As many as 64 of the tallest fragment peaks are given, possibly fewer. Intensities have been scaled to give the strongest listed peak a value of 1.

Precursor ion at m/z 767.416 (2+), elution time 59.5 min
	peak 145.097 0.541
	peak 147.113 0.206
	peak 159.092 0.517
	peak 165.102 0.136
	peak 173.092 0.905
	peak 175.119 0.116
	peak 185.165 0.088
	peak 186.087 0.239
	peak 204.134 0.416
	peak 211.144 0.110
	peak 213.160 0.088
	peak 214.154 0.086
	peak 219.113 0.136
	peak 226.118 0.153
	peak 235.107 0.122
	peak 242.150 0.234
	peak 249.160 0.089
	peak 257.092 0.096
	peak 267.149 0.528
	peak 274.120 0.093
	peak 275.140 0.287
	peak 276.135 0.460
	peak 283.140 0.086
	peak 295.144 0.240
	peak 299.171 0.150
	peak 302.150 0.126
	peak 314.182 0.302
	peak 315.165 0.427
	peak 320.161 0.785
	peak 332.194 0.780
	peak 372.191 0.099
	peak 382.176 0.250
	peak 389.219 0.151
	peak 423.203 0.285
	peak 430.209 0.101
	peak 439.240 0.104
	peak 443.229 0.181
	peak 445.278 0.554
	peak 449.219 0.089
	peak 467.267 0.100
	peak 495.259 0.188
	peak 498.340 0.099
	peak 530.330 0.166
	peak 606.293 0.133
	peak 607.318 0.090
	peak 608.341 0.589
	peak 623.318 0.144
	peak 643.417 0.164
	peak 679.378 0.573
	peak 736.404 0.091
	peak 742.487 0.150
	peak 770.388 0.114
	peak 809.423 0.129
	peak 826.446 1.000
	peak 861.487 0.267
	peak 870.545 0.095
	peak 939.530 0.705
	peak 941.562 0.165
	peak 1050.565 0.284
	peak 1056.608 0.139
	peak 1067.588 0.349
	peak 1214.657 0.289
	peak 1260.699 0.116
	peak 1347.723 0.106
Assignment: TAFFQLFAYIQGK [0.90]
Theoretical neutral mass: 1532.8028 Da; Matched intensity: 73%; Bond coverage: 11 of 12; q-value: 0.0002; Protein match: (thale cress) hypothetical protein (AXX17_At1g17890, A0A178W6J0); Residues: 86-98; Organism: Arabidopsis thaliana
Explained peaks: y7 826.446, b2 173.092, b3 320.161, y3 332.194, y8 939.530, y5 608.341, y6 679.378, y4 445.278, a2 145.097, int(FF-28) 267.149, int(FQ) 276.135, y3-17 315.165, y2 204.134, y9 1067.588, y3-18 314.182, y10 1214.657, int(FFQ) 423.203, y9-17 1050.565, int(FAY) 382.176, int(FF) 295.144, int(QG) 186.087, int(QL) 242.150, y1 147.113, int(LFAY) 495.259, int(FQL) 389.219, int(IQG) 299.171, int(AF) 219.113, y7-17 809.423, b3-18 302.150, int(AY) 235.107, b4-18 449.219, int(QL-28) 214.154

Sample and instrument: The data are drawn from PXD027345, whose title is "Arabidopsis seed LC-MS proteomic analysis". Organism: Arabidopsis thaliana. Sample details: strain: Columbia-0; material: germinating seeds; genotype: wild type; extract: total protein, chloroform/methanol precipitation, tryptic digest. Digest: trypsin. Instrument: Q Exactive HF, HCD.